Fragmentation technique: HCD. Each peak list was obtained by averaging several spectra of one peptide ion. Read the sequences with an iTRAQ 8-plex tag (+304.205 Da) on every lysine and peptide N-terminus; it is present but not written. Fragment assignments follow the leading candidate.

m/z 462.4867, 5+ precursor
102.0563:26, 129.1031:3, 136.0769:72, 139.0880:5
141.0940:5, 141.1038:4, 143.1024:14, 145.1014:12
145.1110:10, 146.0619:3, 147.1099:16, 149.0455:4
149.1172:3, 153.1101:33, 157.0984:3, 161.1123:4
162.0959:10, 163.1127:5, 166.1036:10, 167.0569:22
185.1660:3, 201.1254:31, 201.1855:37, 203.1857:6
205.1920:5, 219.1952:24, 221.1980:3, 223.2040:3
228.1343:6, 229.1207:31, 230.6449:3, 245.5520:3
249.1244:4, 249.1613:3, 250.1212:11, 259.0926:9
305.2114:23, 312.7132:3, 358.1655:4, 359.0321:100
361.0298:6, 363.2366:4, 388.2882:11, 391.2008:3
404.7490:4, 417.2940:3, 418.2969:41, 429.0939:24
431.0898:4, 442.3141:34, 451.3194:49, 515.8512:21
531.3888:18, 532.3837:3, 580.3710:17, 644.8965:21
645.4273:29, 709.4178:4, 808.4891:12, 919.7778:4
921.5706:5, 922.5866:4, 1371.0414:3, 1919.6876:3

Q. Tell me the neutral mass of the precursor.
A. The neutral mass is 2307.397 Da, from (m/z − 1.00728) × 5.

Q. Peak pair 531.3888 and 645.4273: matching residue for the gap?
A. Observed 114.0385, residue mass 114.0429, matched to asparagine (N).

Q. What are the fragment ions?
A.
451.3194 → y(1) +K
442.3141 → y(2)++ +K
515.8512 → y(3)++ +F
580.3710 → y(4)++ +E
644.8965 → y(5)++ +E
418.2969 → b(1) +L
531.3888 → b(2) +I
645.4273 → b(3) +N
808.4891 → b(4) +Y
921.5706 → b(5) +L
358.1655 → internal-VEE
391.2008 → internal-INY
709.4178 → internal-EFK
102.0563 → imm(E)
136.0769 → imm(Y)
305.2114 → intact tag
532.3837 → b(2) isotope
922.5866 → b(5) isotope

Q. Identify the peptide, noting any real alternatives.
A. LINYLVEEFKK
Match confidence: confident, 99%

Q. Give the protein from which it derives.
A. Chaperone protein DnaK (dnaK, P0A6Y8), residues 236 to 246.

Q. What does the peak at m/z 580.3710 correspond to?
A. m/z 580.3710 = y(4)++; the last 4 residues (EFKK), charge 2+.

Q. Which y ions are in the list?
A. y1, y2, y3, y4 and y5.